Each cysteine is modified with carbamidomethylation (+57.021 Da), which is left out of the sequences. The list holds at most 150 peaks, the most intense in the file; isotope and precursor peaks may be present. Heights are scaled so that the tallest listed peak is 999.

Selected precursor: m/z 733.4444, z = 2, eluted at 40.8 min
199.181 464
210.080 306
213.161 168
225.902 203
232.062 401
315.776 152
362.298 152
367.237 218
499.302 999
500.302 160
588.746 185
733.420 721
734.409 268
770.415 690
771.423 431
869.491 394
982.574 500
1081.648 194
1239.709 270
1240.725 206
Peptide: LIGTVLVGVDPINR
Probability correct: 90%
Elemental formula: C66H116N18O19; Monoisotopic mass: 1464.8664 Da; Mass error: +5.3 ppm; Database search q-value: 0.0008; Measured neutral mass: 1464.874 Da; Residues the ladder does not order: G3-T4, G8-D10, P11-R14
Fragment matches:
y4	499.302
y7	770.415
y8	869.491
y9	982.574
y10	1081.648
y12	1239.709
b4-H2O	367.237
a2	199.181
internal-VL	213.161
y4 M+1	500.302
y7 M+1	771.423

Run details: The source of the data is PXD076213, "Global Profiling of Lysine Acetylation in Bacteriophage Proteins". Protein cleavage by trypsin. Instrument = Q Exactive HF; fragmentation = HCD.